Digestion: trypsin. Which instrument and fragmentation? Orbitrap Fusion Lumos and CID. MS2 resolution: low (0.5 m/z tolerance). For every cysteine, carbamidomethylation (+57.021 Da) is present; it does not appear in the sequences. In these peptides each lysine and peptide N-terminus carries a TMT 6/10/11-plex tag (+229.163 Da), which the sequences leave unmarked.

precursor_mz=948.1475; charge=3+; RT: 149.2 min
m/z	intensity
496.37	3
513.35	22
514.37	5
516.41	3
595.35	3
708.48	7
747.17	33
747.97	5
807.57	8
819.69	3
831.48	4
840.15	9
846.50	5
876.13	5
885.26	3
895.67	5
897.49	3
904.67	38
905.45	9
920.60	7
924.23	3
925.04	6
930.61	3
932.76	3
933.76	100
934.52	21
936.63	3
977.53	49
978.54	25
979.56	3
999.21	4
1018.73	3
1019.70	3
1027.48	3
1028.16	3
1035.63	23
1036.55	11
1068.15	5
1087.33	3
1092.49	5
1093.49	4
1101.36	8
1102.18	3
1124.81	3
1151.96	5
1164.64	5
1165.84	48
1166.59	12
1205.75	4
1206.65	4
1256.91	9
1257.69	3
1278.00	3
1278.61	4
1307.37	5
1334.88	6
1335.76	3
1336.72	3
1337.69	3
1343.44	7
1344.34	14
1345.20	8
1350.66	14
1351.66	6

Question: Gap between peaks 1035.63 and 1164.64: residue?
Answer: The gap comes to 129.01. The residue that fits is glutamate (E), residue mass 129.04.

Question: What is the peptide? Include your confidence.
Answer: TTYLVLDEADRMLDMGFEPQIR (prob. 0.99)

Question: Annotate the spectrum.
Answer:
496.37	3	?
513.35	22	y4
514.37	5	y4+i
516.41	3	?
595.35	3	b3
708.48	7	b4
747.17	33	y12^2
747.97	5	?
807.57	8	b5
819.69	3	?
831.48	4	?
840.15	9	y14^2
846.50	5	y7
876.13	5	b13^2
885.26	3	?
895.67	5	?
897.49	3	?
904.67	38	y15^2
905.45	9	?
920.60	7	b6
924.23	3	?
925.04	6	?
930.61	3	?
932.76	3	?
933.76	100	b14^2
934.52	21	?
936.63	3	?
977.53	49	y8
978.54	25	y8+i
979.56	3	?
999.21	4	b15^2
1018.73	3	?
1019.70	3	?
1027.48	3	?
1028.16	3	?
1035.63	23	b7
1036.55	11	b7+i
1068.15	5	y18^2
1087.33	3	?
1092.49	5	?
1093.49	4	?
1101.36	8	?
1102.18	3	?
1124.81	3	?
1151.96	5	?
1164.64	5	b8
1165.84	48	b18^2
1166.59	12	?
1205.75	4	?
1206.65	4	?
1256.91	9	y21^2
1257.69	3	?
1278.00	3	?
1278.61	4	?
1307.37	5	?
1334.88	6	b21^2
1335.76	3	?
1336.72	3	y11
1337.69	3	y11+i
1343.44	7	?
1344.34	14	?
1345.20	8	?
1350.66	14	b10
1351.66	6	b10+i